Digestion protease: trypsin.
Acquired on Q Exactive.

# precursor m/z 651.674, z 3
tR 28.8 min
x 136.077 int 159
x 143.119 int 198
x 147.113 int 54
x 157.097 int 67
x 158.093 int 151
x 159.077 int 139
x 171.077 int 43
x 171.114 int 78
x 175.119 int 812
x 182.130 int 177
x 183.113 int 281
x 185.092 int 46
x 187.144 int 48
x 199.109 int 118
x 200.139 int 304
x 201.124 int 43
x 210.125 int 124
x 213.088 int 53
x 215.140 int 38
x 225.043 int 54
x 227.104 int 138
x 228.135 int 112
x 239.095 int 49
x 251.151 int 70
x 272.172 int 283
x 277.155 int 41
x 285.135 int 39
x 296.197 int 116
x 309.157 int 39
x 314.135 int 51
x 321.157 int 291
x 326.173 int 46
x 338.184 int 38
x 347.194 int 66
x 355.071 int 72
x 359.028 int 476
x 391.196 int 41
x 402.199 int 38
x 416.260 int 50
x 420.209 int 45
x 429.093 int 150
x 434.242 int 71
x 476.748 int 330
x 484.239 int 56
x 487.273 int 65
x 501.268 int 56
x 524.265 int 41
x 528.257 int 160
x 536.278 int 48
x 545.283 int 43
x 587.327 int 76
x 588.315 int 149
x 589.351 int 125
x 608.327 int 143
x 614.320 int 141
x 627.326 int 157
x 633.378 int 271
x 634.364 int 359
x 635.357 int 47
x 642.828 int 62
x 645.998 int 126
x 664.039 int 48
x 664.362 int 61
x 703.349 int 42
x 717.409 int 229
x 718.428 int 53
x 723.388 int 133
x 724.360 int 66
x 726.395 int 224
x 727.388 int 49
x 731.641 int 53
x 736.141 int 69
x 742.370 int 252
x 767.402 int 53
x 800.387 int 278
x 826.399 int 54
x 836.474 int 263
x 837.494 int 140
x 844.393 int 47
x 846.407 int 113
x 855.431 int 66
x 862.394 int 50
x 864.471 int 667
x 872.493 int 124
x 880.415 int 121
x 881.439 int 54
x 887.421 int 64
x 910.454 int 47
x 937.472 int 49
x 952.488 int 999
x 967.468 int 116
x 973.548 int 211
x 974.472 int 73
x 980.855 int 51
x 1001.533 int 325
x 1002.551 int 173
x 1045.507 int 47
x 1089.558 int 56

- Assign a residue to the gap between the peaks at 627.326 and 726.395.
  Taking the difference yields 99.069, in agreement with valine (V), residue mass 99.068.

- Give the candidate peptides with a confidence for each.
  RLYGVQFHPEVVHSER [confident, 99%]

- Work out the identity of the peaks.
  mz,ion
136.077,Y immonium
158.093,y1-NH3
175.119,y1
326.173,int PEV
391.196,y3
476.748,y8^2
501.268,b8^2
528.257,y4
536.278,y9-H2O^2
545.283,y9^2
589.351,b5
614.320,b10^2
627.326,y5
645.998,prec-NH3^3
717.409,b6
726.395,y6
855.431,y7
864.471,b7
881.439,b15-NH3^2
952.488,y8
973.548,a8
1001.533,b8
1089.558,y9